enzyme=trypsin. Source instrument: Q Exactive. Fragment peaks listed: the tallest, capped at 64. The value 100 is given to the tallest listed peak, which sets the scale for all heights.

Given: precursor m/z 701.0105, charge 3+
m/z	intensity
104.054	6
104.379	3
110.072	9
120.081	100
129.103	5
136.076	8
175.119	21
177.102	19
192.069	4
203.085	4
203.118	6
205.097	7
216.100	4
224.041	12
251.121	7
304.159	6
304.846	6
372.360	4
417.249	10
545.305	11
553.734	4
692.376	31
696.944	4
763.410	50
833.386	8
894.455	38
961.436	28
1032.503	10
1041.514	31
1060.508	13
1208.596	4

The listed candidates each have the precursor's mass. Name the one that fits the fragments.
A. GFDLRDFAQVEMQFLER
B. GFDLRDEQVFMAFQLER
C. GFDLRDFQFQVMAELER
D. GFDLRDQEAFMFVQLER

Option B: GFDLRDEQVFMAFQLER. b and y ions that find a matching peak: 5 for A, 12 for B, 4 for C and 6 for D.

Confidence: 99%
Ion assignments: {"y1": 175.119, "y2": 304.159, "y3": 417.249, "y4": 545.305, "y5": 692.376, "y6": 763.410, "y7": 894.455, "y8": 1041.514, "b2": 205.097, "b7": 833.386, "b8": 961.436, "b9": 1060.508, "a2": 177.102, "internal MA": 203.085, "imm. M": 104.054, "imm. F": 120.081}